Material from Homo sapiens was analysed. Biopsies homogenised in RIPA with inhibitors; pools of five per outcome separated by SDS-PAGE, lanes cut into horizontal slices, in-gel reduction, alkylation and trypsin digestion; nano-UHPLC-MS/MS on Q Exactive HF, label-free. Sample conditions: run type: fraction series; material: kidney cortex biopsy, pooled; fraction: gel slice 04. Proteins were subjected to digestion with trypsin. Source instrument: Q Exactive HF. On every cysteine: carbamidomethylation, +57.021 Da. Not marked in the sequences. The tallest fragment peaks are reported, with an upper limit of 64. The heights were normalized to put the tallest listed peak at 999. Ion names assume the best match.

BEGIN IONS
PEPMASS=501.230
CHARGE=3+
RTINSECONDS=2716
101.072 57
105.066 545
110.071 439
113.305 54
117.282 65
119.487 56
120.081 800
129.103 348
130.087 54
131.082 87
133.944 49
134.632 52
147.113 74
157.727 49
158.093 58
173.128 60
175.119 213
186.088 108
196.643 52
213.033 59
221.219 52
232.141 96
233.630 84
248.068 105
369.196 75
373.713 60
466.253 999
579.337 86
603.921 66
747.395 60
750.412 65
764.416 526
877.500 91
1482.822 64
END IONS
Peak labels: 175.119 -> y1 | 232.141 -> y2 | 369.196 -> y3 | 466.253 -> y4 | 233.630 -> y4 2+ | 579.337 -> y5 | 764.416 -> y7 | 877.500 -> y8 | 248.068 -> b2 | 158.093 -> y1-NH3 | 747.395 -> y7-NH3 | 186.088 -> internal GQ | 101.072 -> Q immonium | 110.071 -> H immonium | 120.081 -> F immonium
Assignment: SCDDFLGQLPHGR
Conf.: fairly confident
Modified residues: only the fixed ones; Monoisotopic mass: 1500.6780 Da; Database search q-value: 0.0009; Source protein: Complement receptor type 1 (CR1, P17927); Observed mass: 1500.668 Da; Residues the ladder does not order: S1-C2, D3-F5, G7-Q8